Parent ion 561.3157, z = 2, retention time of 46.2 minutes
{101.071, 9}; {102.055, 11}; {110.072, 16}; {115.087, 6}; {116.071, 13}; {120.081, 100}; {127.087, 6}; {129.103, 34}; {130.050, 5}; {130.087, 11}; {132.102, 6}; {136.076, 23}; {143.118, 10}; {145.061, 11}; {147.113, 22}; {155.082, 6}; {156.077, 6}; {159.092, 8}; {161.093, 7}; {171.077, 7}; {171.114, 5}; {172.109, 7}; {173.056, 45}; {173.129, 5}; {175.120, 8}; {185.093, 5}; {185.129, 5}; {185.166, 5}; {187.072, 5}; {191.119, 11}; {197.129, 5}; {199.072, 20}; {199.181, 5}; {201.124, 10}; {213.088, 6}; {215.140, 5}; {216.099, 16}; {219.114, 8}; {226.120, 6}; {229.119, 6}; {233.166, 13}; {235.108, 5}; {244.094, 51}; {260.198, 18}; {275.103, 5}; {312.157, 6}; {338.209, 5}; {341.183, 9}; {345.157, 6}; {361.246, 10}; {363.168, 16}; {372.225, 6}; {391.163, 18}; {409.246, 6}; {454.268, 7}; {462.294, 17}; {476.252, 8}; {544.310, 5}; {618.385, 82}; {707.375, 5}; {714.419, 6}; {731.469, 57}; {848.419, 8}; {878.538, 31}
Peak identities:
120.081 → imm(F)
129.103 → y1-H2O
130.087 → y1-NH3
143.118 → internal LG-CO
145.061 → a2
147.113 → y1
171.114 → internal LG
173.056 → b2
173.129 → internal VT-CO
191.119 → internal AF-CO
197.129 → internal TL-H2O
201.124 → internal VT
215.140 → internal TL
216.099 → a3
219.114 → internal AF
244.094 → b3
260.198 → y2
361.246 → y3
363.168 → a4
391.163 → b4
462.294 → y4
618.385 → y6
731.469 → y7
878.538 → y8
Best candidate: DGAFLGVTTLK (prob. 0.99)
PTMs: none; Theoretical neutral mass: 1120.6128 Da; Bonds covered: 8 of 10; Neutral mass: 1120.617 Da

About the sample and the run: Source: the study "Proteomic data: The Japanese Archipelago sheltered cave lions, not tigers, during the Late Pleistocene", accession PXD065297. Recorded for this sample: organism: Panthera tigris; material: bone; setting: modern museum specimen; extract: ammonium bicarbonate extraction, trypsin digestion. The protease here was trypsin. Spectra from Orbitrap Exploris 480, fragmentation method HCD.